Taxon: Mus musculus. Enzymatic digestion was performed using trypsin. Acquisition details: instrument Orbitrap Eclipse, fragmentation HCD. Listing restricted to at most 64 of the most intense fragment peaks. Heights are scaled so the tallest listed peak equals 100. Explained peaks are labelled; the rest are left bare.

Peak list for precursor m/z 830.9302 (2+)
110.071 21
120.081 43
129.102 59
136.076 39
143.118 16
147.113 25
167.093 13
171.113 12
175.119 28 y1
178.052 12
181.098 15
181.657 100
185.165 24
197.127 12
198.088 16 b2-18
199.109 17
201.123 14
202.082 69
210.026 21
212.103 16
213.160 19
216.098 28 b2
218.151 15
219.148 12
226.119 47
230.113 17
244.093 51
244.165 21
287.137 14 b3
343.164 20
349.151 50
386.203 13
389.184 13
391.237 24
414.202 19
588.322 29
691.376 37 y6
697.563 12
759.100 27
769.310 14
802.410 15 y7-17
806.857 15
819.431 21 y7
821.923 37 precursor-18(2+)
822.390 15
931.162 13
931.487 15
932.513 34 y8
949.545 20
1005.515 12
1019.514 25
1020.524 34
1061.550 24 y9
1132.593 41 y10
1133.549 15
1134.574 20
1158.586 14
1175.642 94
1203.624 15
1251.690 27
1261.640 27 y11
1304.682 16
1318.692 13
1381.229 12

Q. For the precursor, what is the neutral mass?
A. Multiplying (m/z − 1.00728) by 2 gives a neutral mass of 1659.846 Da.

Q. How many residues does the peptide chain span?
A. The peptide has 15 residues.

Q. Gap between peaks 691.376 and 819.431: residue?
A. Gap 128.055: glutamine (Q), residue mass 128.059.

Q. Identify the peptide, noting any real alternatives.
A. QSALEAELQTVQTSR
Chance of being right: 99%

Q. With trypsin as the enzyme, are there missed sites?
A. It has none.

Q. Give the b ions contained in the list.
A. b2 and b3.

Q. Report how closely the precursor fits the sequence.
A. Error in ppm: +1.8 (calculated m/z 830.9287).

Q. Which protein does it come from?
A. Utrophin (Utrn, E9Q6R7), residues 2433 to 2447.